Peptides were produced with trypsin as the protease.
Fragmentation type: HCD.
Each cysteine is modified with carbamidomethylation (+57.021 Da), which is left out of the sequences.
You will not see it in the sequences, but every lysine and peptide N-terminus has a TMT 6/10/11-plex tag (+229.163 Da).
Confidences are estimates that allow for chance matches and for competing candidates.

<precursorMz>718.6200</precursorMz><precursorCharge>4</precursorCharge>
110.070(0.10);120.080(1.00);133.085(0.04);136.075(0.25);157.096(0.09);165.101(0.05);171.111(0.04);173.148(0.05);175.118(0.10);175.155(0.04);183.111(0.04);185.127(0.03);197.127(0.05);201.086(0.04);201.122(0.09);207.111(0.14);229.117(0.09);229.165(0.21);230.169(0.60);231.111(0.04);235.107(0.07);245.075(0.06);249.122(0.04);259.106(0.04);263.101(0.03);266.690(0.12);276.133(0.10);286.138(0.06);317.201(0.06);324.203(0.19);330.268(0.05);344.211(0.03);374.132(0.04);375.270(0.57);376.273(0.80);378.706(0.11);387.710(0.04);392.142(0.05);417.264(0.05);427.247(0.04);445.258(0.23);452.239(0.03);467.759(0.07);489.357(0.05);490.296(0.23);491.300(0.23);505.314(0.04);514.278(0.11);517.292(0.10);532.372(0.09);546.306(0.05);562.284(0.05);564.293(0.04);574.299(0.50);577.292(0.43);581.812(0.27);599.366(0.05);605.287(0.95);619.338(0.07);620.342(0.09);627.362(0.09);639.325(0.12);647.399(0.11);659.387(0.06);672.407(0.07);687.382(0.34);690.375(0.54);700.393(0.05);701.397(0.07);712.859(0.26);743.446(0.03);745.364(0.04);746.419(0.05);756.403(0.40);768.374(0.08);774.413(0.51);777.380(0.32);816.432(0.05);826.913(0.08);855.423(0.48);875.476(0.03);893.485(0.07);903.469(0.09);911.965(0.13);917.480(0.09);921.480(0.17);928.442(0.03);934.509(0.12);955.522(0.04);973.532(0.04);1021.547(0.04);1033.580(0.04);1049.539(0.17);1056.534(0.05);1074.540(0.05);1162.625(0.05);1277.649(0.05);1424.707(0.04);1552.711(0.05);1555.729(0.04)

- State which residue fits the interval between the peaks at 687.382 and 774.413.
  The interval measures 87.031 and matches serine (S), residue mass 87.032.

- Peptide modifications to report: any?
  None to report.

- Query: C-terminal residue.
  Lysine (K).

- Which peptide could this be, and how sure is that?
  NTEISFQLGVEFDEVTADDRK (0.99)

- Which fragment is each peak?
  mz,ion
120.080,F immonium
157.096,int(GV)
171.111,int(LG)
183.111,int(IS-H2O)
201.122,int(IS)
207.111,int(SF-CO)
229.117,int(VE)
230.169,tag ion
235.107,int(SF)
245.075,int(DE)
263.101,int(FD)
266.690,y2^2+
276.133,int(FQ)
286.138,int(GVE)
324.203,y3^2+
344.211,b1
374.132,int(EFD-H2O)
376.273,y1
392.142,int(EFD)
417.264,a2
427.247,b2-H2O
445.258,b2
467.759,y6^2+
517.292,y7^2+
532.372,y2
546.306,a3
574.299,b3
581.812,y8^2+
639.325,y9^2+
647.399,y3
659.387,a4
687.382,b4
712.859,y10^2+
746.419,a5
756.403,b5-H2O
768.374,y11-H2O^2+
774.413,b5
777.380,y11^2+
816.432,y5-NH3
826.913,y12^2+
855.423,y13^2+
893.485,a6
903.469,b6-H2O
911.965,y14^2+
917.480,y6-NH3
921.480,b6
934.509,y6
1021.547,a7
1033.580,y7
1049.539,b7
1162.625,b8
1277.649,y9
1424.707,y10